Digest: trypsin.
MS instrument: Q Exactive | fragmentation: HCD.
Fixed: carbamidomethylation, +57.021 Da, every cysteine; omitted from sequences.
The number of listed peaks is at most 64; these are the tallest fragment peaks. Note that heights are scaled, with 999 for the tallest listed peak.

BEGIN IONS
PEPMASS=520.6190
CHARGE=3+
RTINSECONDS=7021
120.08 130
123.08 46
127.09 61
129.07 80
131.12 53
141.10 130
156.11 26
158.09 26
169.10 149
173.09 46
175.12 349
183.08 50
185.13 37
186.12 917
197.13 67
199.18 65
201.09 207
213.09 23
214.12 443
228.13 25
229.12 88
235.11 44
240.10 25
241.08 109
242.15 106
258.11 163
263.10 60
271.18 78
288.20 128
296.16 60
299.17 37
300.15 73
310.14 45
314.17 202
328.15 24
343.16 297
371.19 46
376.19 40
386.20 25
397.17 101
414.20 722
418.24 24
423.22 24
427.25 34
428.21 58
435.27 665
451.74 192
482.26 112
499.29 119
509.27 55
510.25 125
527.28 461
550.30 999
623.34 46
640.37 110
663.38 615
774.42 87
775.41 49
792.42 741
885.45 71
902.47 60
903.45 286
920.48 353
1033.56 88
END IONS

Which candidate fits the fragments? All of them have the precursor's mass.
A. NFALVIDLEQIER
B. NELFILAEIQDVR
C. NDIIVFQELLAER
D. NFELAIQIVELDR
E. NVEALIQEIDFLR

Option E, NVEALIQEIDFLR.

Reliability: secure
Annotated peaks: 550.30 [y4] | 186.12 [a2] | 792.42 [y6] | 414.20 [b4] | 435.27 [y3] | 663.38 [y5] | 527.28 [b5] | 214.12 [b2] | 920.48 [y7] | 175.12 [y1] | 343.16 [b3] | 903.45 [y7-NH3] | 201.09 [int(EA)] | 314.17 [int(EAL)] | 451.74 [y7-H2O++] | 258.11 [int(QE)] | 120.08 [F immonium] | 288.20 [y2] | 510.25 [b5-NH3] | 499.29 [a5] | 640.37 [b6] | 242.15 [int(IQ)] | 397.17 [b4-NH3] | 229.12 [int(VE)] | 1033.56 [y8] | 774.42 [y6-H2O] | 271.18 [y2-NH3] | 300.15 [int(VEA)] | 902.47 [y7-H2O] | 296.16 [int(EAL-H2O)] | 263.10 [int(DF)] | 509.27 [b5-H2O] | 183.08 [int(EA-H2O)] | 371.19 [int(IQE)] | 623.34 [b6-NH3] | 173.09 [int(EA-CO)] | 235.11 [int(DF-CO)] | 376.19 [int(IDF)] | 185.13 [int(AL)] | 427.25 [int(EALI)] | 158.09 [y1-NH3] | 240.10 [int(QE-H2O)] | 386.20 [a4] | 418.24 [y3-NH3]